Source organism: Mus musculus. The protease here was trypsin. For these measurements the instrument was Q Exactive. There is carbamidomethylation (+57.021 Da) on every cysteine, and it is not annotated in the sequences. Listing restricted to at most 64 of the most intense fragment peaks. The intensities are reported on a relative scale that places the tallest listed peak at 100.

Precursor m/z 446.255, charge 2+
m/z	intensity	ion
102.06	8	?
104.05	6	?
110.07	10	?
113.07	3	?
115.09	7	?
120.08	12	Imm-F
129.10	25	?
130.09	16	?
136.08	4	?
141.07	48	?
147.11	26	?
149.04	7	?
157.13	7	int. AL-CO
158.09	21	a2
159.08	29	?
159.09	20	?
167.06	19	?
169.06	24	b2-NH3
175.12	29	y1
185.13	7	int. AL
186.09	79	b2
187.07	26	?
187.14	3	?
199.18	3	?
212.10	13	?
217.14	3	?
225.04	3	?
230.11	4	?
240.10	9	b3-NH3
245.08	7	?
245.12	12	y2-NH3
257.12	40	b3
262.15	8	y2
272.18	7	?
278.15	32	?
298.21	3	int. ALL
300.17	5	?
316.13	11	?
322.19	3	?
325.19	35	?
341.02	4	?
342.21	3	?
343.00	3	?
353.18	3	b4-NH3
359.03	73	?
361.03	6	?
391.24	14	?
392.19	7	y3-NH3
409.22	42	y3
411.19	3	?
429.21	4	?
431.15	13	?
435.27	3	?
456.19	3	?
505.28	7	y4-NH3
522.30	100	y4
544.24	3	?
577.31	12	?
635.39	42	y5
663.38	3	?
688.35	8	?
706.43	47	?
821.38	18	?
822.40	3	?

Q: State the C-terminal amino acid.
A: Arginine [R].

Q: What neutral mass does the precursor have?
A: 890.495 Da, from (m/z − 1.00728) × 2.

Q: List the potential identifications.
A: ANALLFSR
Conf.: secure

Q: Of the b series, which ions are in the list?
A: b2 and b3.

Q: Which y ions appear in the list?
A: y1, y2, y3, y4 and y5.

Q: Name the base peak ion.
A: The identity of the m/z 522.30 peak is y4: the last 4 residues (LFSR), charge 1+.

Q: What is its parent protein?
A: Isoform 2 of Pleckstrin homology domain-containing family G member 3 (Plekhg3, Q4VAC9-2), residues 575 to 582.